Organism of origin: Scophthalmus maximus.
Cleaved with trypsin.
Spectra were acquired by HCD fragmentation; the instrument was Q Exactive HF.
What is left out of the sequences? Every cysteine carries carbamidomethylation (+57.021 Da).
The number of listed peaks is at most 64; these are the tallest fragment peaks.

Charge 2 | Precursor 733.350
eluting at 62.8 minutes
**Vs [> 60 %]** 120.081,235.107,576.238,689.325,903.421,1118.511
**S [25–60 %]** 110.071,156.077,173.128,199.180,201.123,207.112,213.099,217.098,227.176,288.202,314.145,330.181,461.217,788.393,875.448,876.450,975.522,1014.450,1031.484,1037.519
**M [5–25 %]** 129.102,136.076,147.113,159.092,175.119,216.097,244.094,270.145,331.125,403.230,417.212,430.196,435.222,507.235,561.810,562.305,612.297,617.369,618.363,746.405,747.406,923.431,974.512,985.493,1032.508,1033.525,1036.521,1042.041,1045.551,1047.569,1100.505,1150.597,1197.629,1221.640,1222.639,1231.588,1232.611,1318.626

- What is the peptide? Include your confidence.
  FSLSQDVIDFTGH
Assignment confidence: 0.99

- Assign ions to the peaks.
  - imm. H, 110.07
- imm. F, 120.08
- y1+, 156.08
- internal-SL-CO, 173.13
- internal-SL, 201.12
- a2+, 207.11
- y2+, 213.10
- internal-SQ, 216.10
- b2-H2O+, 217.10
- b2+, 235.11
- internal-QD, 244.09
- y3+, 314.15
- b3-H2O+, 330.18
- internal-SQD, 331.13
- b4-H2O+, 417.21
- internal-SQDV, 430.20
- b4+, 435.22
- y4+, 461.22
- y9-H2O++, 507.24
- y5+, 576.24
- y6+, 689.33
- y7+, 788.39
- y8+, 903.42
- y9-NH3+, 1014.45
- y9+, 1031.48
- y10-H2O+, 1100.51
- y10+, 1118.51
- y11+, 1231.59
- y12+, 1318.63

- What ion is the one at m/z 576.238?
  m/z 576.238 is identified as y5+, representing the last 5 residues (DFTGH), charge 1+.